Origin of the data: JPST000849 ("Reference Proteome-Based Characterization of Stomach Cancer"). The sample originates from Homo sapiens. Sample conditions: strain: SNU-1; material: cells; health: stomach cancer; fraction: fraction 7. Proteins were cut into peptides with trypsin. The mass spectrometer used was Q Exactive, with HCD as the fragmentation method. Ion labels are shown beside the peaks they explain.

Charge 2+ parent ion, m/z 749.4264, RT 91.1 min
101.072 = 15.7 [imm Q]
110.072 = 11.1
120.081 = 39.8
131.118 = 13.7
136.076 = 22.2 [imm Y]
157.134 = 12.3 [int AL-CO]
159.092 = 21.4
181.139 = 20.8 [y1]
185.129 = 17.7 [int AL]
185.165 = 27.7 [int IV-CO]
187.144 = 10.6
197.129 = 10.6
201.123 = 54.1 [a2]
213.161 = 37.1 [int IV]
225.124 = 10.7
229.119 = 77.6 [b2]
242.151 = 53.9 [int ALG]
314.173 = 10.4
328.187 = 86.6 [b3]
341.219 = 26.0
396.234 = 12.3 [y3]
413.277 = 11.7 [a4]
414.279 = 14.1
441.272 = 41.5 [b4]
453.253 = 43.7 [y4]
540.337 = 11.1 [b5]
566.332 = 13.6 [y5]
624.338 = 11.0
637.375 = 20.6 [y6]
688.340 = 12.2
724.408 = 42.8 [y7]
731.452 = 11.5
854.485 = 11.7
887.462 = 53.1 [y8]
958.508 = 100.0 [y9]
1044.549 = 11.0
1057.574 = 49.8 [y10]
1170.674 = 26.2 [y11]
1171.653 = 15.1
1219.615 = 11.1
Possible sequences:
  DIVLVAYSALGSQR(+6) 99%
PTMs: a heavy SILAC label on R14; Chemical formula: C60[13C]6H110N18O21; Precursor error: +5.9 ppm; Share of listed intensity explained: 77%; Bonds covered: 11 of 13; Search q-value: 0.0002